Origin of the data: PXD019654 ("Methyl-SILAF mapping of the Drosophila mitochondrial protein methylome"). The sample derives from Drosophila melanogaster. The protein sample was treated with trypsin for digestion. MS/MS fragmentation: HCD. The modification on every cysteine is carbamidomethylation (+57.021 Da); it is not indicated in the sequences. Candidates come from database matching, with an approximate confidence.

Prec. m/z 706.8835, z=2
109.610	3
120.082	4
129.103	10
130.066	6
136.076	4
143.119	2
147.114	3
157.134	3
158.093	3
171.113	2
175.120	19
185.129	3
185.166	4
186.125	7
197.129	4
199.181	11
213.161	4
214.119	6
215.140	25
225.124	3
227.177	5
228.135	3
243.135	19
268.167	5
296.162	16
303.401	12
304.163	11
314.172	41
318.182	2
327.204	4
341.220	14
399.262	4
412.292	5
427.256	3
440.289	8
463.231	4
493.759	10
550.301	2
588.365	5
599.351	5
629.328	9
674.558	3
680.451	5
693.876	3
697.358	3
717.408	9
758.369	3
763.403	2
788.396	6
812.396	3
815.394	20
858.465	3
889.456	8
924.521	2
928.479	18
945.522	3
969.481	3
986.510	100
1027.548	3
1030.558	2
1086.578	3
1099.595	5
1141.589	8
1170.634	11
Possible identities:
  EIALPGDEWVKR (prob. 99%)
Modifications: none | Calculated mass: 1411.7460 Da | Cleavages seen: 7 of 11 | From protein: Large ribosomal subunit protein uL13m (mRpL13, Q9VJ38) | Protein positions: 63-74 | Measured neutral mass: 1411.752 Da | Stretches of unproven order: E1-I2, G6-D7, W9-K11
Fragment assignments: 157.134 internal IA-CO | 158.093 y1-NH3 | 175.120 y1 | 185.129 internal IA | 215.140 a2 | 225.124 b2-H2O | 243.135 b2 | 268.167 internal LPG | 296.162 b3-H2O | 314.172 b3 | 399.262 a4 | 427.256 b4 | 493.759 y8++ | 550.301 y9++ | 588.365 y4 | 717.408 y5 | 889.456 y7 | 969.481 y8-NH3 | 986.510 y8 | 1099.595 y9 | 1170.634 y10